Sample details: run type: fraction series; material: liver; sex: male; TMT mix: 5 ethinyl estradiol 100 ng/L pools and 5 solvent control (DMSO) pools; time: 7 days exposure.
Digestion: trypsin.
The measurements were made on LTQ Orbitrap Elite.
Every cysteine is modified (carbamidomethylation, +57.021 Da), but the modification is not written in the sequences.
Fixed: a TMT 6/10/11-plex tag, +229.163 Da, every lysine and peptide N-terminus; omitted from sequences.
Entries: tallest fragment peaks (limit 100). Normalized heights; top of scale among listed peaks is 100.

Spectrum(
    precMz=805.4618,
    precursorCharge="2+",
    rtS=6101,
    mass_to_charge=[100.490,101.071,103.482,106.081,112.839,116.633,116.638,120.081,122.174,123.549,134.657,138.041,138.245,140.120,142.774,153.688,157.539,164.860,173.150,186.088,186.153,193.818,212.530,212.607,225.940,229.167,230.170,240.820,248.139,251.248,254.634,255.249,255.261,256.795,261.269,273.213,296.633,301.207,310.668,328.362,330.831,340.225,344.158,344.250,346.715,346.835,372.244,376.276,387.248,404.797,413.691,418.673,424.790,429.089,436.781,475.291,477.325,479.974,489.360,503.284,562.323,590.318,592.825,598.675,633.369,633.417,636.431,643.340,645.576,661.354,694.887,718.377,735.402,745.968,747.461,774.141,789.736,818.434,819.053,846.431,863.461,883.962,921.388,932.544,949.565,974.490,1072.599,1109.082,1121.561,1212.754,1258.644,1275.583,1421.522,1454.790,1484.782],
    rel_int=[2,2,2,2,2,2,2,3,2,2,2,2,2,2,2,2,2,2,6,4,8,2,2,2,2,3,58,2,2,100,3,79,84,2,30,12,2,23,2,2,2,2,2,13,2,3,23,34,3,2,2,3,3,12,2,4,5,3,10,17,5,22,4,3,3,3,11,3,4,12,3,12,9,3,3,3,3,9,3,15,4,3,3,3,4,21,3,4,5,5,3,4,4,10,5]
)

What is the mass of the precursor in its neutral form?
In daltons, 1608.909, from (m/z − 1.00728) × 2.

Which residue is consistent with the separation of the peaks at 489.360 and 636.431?
Subtraction gives 147.071, which matches the residue mass of phenylalanine (F) (147.068).

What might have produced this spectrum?
#1 AAMSAGQQFIK, probability 99%

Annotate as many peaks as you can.
101.071 imm Q; 120.081 imm F; 230.170 intact tag; 273.213 a1; 301.207 b1; 344.158 SAGQ internal; 344.250 a2; 372.244 b2; 376.276 y1; 475.291 y6²⁺; 489.360 y2; 503.284 b3; 562.323 a4; 590.318 b4; 636.431 y3; 643.340 b5-H2O; 661.354 b5; 718.377 b6; 747.461 y4-NH3; 818.434 a7; 846.431 b7; 932.544 y6-NH3; 949.565 y6; 974.490 b8; 1121.561 b9

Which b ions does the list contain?
b1, b2, b3, b4, b5, b6, b7, b8 and b9.